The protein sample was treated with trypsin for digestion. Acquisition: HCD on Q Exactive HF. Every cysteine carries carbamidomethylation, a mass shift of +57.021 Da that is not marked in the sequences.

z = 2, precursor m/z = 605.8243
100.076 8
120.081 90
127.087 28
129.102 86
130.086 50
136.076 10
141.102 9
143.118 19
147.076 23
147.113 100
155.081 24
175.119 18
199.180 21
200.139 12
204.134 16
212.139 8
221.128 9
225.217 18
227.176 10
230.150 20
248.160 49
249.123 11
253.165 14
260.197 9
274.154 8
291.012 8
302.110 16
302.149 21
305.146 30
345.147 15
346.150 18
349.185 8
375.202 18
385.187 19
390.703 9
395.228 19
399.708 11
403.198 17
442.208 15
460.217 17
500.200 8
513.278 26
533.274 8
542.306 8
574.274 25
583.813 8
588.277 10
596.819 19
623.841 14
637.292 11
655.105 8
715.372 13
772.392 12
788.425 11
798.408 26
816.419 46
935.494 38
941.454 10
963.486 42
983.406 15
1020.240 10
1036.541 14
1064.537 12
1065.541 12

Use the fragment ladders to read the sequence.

The precursor sits at m/z 605.8243 with charge 2+, so the neutral mass is 1209.634 Da.

y series | from C-terminus | start H2O + H+ (19.018):
y1 147.113: +128.095 = K
y2 248.160: +101.047 = T
y3 395.228: +147.068 = F
y(n) 941.454: +546.226 = a gap (residues unknown)
Subtract the last y ion from the whole peptide (MH+): 269.19 = possibly L/I + R (order not shown)

b series from the N-terminal end, starting value H+ (1.007):
b(n) 513.278: +512.271 = a gap (residues unknown)
b(n) 715.372: +202.094 = possibly A + M, or T + T (order not shown)
b(n) 816.419: +101.047 = T
b(n) 963.486: +147.067 = F
b(n) 1064.537: +101.051 = T
Going from the last b ion to the whole peptide (MH+ minus water): 128.09 = K

Joining the ladders at b 513.278 and y 941.454: 243.08 = possibly D + Q, or E + N, or G + W (order not shown)

Reading, N- to C-terminus: (269.19 Da)(243.08 Da)(202.094 Da)TFTK (unresolved stretches are given as masses).

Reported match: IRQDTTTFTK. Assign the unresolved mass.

IR weighs 269.185, for the gap of 269.19.
QD weighs 243.086, for the gap of 243.08.
TT weighs 202.095, for the gap of 202.094.
Calculated mass 1209.635 Da; observed 1209.634 Da.

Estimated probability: 99%
Labelled peaks: 120.081 immonium F | 129.102 y1-H2O | 130.086 y1-NH3 | 147.113 y1 | 221.128 internal TF-CO | 230.150 y2-H2O | 248.160 y2 | 249.123 internal TF | 253.165 b2-NH3 | 349.185 b6-H2O^2+ | 395.228 y3 | 399.708 b7-H2O^2+ | 513.278 b4 | 596.819 precursor-H2O^2+ | 715.372 b6 | 788.425 a7 | 798.408 b7-H2O | 816.419 b7 | 935.494 a8 | 941.454 y8 | 963.486 b8 | 1036.541 a9 | 1064.537 b9 | 1065.541 b9 M+1